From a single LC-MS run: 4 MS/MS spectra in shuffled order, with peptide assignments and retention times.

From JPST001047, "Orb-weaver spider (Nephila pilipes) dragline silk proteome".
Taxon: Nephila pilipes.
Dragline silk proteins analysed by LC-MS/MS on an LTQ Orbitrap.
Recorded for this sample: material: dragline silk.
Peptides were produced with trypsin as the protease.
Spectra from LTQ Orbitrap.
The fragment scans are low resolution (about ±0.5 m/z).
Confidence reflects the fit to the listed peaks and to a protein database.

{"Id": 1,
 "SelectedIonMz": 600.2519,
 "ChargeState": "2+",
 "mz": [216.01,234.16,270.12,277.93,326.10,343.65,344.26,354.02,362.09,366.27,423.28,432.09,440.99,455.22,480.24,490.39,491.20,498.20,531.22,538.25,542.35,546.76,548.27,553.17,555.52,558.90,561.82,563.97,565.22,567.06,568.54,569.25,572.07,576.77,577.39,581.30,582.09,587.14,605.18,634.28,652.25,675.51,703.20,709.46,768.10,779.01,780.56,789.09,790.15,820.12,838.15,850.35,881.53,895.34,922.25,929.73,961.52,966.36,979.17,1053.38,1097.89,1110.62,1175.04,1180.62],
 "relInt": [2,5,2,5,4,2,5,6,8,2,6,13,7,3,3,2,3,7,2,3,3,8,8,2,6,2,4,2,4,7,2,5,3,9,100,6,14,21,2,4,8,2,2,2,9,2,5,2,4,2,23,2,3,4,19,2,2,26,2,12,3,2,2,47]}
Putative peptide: GYGPGYGGEGASGA
How sure: 99%
Fragment ions: 216.01 [y3-H2O]; 234.16 [y3]; 277.93 [b3]; 362.09 [y5]; 432.09 [b5]; 491.20 [y6]; 548.27 [y7]; 567.06 [a6]; 577.39 [b6-H2O]; 587.14 [y8-H2O]; 605.18 [y8]; 634.28 [b7-H2O]; 652.25 [b7]; 768.10 [y9]; 838.15 [b9]; 895.34 [b10]; 922.25 [y11]; 966.36 [b11]; 1053.38 [b12]
tR = 38.2 min

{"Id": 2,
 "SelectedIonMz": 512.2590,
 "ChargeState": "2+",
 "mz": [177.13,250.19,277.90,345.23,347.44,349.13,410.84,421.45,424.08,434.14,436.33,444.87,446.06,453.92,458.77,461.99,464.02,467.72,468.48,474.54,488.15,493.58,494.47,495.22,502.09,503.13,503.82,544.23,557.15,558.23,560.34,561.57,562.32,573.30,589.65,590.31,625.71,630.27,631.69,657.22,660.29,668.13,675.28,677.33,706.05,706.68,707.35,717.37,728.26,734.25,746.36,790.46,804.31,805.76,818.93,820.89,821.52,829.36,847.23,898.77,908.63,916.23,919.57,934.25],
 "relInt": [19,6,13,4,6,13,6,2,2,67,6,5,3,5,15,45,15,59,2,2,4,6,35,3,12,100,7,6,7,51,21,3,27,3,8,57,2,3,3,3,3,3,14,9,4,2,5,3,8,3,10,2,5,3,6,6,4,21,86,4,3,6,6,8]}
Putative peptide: NYALQSGLSA
How sure: 99%
Fragment ions: 177.13 [y2]; 250.19 [a2]; 277.90 [b2]; 349.13 [b3]; 434.14 [y5]; 461.99 [b4]; 503.13 [parent-H2O++]; 544.23 [y6-H2O]; 562.32 [y6]; 573.30 [b5-NH3]; 590.31 [b5]; 657.22 [y7-H2O]; 660.29 [b6-NH3]; 675.28 [y7]; 677.33 [b6]; 717.37 [b7-NH3]; 728.26 [y8-H2O]; 734.25 [b7]; 746.36 [y8]; 829.36 [b8-H2O]; 847.23 [b8]; 934.25 [b9]
tR = 51.5 min

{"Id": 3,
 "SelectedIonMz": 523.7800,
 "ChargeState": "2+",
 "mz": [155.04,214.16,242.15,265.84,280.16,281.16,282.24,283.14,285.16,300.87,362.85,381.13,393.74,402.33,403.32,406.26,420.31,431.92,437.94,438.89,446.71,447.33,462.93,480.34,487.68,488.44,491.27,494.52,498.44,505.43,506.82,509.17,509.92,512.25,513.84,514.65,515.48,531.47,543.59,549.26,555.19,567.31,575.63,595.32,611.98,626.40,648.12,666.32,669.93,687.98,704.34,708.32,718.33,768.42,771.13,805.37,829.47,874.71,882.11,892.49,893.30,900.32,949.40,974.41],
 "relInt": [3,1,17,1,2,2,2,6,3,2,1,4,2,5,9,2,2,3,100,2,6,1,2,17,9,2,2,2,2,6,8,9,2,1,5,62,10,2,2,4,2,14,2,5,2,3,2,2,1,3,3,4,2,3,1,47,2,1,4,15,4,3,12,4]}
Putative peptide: PGSPIDVYAK
How sure: 99%
Fragment ions: 155.04 [b2]; 242.15 [b3]; 381.13 [y3]; 403.32 [y7++]; 437.94 [y8-H2O++]; 446.71 [y8++]; 480.34 [y4]; 514.65 [parent-H2O++]; 549.26 [b6-H2O]; 567.31 [b6]; 595.32 [y5]; 666.32 [b7]; 708.32 [y6]; 805.37 [y7]; 829.47 [b8]; 892.49 [y8]; 893.30 [y8 isotope]; 900.32 [b9]; 949.40 [y9]
tR = 43.8 min

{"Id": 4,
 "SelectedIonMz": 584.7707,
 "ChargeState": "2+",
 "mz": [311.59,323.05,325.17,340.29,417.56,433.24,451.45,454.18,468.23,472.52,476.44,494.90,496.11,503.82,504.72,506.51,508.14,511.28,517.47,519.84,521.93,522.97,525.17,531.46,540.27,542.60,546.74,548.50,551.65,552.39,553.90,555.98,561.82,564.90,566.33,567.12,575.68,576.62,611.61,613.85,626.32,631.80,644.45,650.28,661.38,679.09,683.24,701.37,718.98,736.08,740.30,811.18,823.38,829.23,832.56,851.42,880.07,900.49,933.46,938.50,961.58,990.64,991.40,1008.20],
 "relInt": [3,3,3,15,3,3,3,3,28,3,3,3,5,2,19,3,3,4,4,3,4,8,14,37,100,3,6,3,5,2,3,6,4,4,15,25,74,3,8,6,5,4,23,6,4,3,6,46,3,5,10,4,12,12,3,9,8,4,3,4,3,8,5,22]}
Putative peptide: GPGQQGPGGSGGAAA
How sure: 99%
Fragment ions: 323.05 [b4-NH3]; 340.29 [b4]; 433.24 [y6]; 468.23 [b5]; 508.14 [b6-NH3]; 525.17 [b6]; 575.68 [parent-H2O++]; 626.32 [y9-H2O]; 644.45 [y9]; 661.38 [b8-H2O]; 683.24 [y10-H2O]; 701.37 [y10]; 823.38 [b10]; 829.23 [y11]; 990.64 [b13-H2O]
tR = 22.7 min